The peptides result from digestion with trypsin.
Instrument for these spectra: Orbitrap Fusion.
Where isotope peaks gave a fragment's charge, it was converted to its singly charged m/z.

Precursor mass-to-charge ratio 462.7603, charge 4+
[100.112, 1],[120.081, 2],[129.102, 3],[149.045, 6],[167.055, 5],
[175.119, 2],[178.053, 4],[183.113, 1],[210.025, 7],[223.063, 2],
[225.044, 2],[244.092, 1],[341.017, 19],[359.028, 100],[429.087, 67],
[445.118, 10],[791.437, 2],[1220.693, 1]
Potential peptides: {"INEVTATTVKPIKYDR": "low"}
Neutral mass: 1847.012 Da
Fragment assignments: 175.119 y1 | 791.437 y6 | 1220.693 y10